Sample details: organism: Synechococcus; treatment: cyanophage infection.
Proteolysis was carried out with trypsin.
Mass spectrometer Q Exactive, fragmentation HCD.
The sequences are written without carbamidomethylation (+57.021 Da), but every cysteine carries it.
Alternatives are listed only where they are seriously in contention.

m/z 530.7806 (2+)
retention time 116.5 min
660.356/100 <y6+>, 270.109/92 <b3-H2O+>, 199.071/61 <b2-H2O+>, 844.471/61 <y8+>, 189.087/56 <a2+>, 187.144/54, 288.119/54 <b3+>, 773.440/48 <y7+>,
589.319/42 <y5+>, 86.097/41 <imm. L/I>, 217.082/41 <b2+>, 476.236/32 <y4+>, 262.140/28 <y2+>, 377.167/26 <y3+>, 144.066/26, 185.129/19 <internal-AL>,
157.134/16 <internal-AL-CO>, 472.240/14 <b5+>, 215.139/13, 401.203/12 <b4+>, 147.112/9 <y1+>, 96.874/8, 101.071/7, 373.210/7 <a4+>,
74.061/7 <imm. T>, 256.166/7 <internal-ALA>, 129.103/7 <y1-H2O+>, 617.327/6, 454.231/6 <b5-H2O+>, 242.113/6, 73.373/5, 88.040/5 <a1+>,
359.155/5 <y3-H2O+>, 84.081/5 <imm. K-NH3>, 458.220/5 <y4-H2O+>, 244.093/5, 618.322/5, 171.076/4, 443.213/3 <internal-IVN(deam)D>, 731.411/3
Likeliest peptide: DTALAIVN(deam)DK (99%)
Formula: C45H77N11O18; Error: +1.7 ppm; Explained intensity: 85%; Cleavages seen: 8 of 9; Neutral mass: 1059.547 Da